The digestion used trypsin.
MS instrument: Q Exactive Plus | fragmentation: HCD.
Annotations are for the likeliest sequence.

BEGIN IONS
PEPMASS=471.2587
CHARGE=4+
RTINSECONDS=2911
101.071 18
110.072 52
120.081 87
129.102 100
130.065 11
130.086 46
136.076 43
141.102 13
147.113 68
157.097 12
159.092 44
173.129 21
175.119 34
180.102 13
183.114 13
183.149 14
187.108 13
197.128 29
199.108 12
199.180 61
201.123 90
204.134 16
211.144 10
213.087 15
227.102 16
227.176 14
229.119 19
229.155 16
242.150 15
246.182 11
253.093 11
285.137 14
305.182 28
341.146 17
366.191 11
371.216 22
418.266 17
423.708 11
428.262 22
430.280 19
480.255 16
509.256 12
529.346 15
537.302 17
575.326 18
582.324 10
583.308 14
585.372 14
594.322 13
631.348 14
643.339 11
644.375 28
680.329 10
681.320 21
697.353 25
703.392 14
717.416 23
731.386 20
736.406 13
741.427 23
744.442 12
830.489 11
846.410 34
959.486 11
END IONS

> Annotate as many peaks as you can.
y1 147.11, y2 246.18, y6^2 366.19, y7 846.41, y7^2 423.71, y8 959.49, b2 229.12, b5 583.31, b6 697.35, y1-18 129.10, y1-17 130.09, y2-17 229.16, b6-17 680.33, a2 201.12, int(PEN) 341.15, imm(Q) 101.07

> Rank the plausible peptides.
#1 DLKPENLLLDEQNNVK	90%

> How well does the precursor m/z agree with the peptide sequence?
The calculated m/z equals 471.2534; accordingly, the error equals +11.3 ppm.

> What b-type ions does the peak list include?
b2, b5 and b6.